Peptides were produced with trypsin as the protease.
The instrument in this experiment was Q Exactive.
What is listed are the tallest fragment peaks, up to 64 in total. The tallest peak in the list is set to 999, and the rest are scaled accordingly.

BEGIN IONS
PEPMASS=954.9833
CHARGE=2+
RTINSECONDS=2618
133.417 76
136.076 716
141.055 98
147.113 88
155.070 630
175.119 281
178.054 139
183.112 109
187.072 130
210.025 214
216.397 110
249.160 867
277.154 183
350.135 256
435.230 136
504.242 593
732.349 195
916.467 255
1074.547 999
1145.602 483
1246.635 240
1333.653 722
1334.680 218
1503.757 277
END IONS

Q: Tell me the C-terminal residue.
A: Arginine, written R.

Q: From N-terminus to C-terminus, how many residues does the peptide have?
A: 18 amino acid residues.

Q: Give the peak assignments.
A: 136.08 (imm Y) | 175.12 (y1) | 187.07 (internal EG) | 249.16 (a2) | 277.15 (b2) | 350.14 (internal YEG) | 504.24 (y4) | 732.35 (y6) | 916.47 (y8) | 1074.55 (y10) | 1145.60 (y11) | 1246.64 (y12) | 1333.65 (y13) | 1503.76 (y15)

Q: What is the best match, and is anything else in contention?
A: LYEGLSTAGTAILDEAER
Reliability: 99%

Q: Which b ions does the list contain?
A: b2.